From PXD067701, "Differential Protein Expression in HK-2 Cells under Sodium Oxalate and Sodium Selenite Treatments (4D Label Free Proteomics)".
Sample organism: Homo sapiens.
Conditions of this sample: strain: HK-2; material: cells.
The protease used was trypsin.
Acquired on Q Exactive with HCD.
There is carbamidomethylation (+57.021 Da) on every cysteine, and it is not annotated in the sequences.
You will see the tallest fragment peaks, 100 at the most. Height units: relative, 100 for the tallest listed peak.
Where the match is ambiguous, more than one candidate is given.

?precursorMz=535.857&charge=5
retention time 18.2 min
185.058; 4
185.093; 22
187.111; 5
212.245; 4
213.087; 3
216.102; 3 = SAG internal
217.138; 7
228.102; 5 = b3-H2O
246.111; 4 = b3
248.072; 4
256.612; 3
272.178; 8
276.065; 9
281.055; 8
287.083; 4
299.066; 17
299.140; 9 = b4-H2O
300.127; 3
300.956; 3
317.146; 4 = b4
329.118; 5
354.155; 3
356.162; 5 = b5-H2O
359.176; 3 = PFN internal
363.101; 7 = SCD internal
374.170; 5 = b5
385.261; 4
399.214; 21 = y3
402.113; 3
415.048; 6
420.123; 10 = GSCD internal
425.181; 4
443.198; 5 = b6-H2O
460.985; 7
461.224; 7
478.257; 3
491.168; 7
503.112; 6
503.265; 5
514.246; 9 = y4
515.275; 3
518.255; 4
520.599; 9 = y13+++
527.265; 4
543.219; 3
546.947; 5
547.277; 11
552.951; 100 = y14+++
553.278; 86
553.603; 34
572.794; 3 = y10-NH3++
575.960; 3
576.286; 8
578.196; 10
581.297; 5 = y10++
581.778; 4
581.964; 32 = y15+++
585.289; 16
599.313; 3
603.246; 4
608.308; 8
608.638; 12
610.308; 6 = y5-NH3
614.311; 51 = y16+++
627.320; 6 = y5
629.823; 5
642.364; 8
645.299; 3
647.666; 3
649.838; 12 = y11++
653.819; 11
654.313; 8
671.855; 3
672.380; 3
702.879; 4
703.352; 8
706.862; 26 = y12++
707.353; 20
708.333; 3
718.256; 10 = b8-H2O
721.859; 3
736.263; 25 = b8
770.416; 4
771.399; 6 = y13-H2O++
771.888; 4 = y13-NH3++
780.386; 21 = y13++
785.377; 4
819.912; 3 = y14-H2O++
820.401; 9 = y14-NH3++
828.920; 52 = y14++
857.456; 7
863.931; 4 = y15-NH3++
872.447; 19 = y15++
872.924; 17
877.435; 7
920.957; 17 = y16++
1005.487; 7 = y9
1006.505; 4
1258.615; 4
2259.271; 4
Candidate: SASAGSCDVPSPFNHRPGSHLDSHR, 0.99
Molecular formula: C110H167N39O38S; Monoisotopic mass: 2674.2055 Da; Explained intensity: 50%; Neutral mass: 2674.249 Da; Residues whose order the peaks leave open: S1-S3, S6-D8, P17-H20, S23-R25